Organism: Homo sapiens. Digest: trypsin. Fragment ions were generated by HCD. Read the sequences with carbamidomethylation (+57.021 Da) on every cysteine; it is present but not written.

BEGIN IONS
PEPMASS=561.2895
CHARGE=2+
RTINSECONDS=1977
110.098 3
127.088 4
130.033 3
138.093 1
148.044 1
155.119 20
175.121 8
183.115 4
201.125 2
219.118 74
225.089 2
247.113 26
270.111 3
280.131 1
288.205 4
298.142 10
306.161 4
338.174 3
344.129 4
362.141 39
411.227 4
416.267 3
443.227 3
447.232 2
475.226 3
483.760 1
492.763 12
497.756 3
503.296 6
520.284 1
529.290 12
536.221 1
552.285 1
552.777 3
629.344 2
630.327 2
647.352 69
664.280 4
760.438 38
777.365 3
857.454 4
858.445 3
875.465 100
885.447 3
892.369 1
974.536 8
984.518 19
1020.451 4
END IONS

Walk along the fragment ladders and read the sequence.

The neutral mass calculated from the precursor m/z 561.2895 and charge 2+ is 1120.564 Da.

y fragments, read from the C-terminus, starting with one water and one proton (19.018):
y1 175.121: +156.103 = R
y2 288.205: +113.084 = L/I
y3 416.267: +128.062 = Q
y4 503.296: +87.029 = S
y6 647.352: +144.056 = possibly G + S
y7 760.438: +113.086 = L/I
y8 875.465: +115.027 = D
y9 974.536: +99.071 = V
Final y -> MH+: 147.04 = M(+15.99)

The b series is read from the N-terminus and starts from a proton (1.007):
b2 247.113: +246.106 = possibly M(+15.99) + V
b3 362.141: +115.028 = D
b4 475.226: +113.085 = L/I

From these steps alone: M[+15.9949]VDL[gap 144.056]SQLR. Leu and Ile weigh the same, so both are written L.

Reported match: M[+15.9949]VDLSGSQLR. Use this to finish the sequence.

SG weighs 144.053, for the gap of 144.056.
The peptide's calculated mass is 1120.555 Da.

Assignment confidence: 99%
Matched peaks:
ion	m/z
y(1)	175.121
y(2)	288.205
y(3)	416.267
y(4)	503.296
y(6)	647.352
y(7)	760.438
y(8)	875.465
y(9)	974.536
b(2)	247.113
b(3)	362.141
b(4)	475.226
y(6)-H2O	629.344
y(6)-NH3	630.327
y(8)-H2O	857.454
y(8)-NH3	858.445
b(2)-CH4SO	183.115
b(3)-CH4SO	298.142
b(3)-H2O	344.129
b(4)-CH4SO	411.227
a(2)	219.118
a(4)	447.232
parent-CH4SO++	529.290
parent-H2O++	552.285
parent-NH3++	552.777
int(LS)	201.125